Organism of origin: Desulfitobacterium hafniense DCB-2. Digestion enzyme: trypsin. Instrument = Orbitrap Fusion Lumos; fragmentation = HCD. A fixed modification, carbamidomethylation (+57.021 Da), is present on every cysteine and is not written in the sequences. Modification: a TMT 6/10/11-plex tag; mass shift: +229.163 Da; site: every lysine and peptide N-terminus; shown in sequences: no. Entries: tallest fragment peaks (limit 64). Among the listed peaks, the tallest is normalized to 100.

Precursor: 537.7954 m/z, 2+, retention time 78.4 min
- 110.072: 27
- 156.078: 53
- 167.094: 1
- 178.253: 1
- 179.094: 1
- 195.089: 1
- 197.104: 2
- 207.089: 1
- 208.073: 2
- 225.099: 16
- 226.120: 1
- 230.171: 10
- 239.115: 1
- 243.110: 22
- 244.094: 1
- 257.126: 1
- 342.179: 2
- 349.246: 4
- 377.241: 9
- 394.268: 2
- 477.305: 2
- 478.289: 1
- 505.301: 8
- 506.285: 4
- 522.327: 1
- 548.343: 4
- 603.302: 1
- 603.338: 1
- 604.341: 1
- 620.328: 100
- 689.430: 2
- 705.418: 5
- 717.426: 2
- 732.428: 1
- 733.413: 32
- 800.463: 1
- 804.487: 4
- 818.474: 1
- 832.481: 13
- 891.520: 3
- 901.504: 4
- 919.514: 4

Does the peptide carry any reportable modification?
No.

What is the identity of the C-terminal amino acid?
That is histidine (H).

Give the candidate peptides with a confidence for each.
FQDIVSH, firm, 99%

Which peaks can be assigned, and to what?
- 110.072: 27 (immonium H)
- 156.078: 53 (y1)
- 167.094: 1 (none)
- 178.253: 1 (none)
- 179.094: 1 (none)
- 195.089: 1 (none)
- 197.104: 2 (none)
- 207.089: 1 (none)
- 208.073: 2 (none)
- 225.099: 16 (y2-H2O)
- 226.120: 1 (none)
- 230.171: 10 (whole tag)
- 239.115: 1 (none)
- 243.110: 22 (y2)
- 244.094: 1 (internal QD)
- 257.126: 1 (none)
- 342.179: 2 (y3)
- 349.246: 4 (a1)
- 377.241: 9 (b1)
- 394.268: 2 (none)
- 477.305: 2 (a2)
- 478.289: 1 (none)
- 505.301: 8 (b2)
- 506.285: 4 (none)
- 522.327: 1 (none)
- 548.343: 4 (none)
- 603.302: 1 (b3-NH3)
- 603.338: 1 (none)
- 604.341: 1 (none)
- 620.328: 100 (b3)
- 689.430: 2 (none)
- 705.418: 5 (a4)
- 717.426: 2 (none)
- 732.428: 1 (none)
- 733.413: 32 (b4)
- 800.463: 1 (none)
- 804.487: 4 (a5)
- 818.474: 1 (none)
- 832.481: 13 (b5)
- 891.520: 3 (a6)
- 901.504: 4 (b6-H2O)
- 919.514: 4 (b6)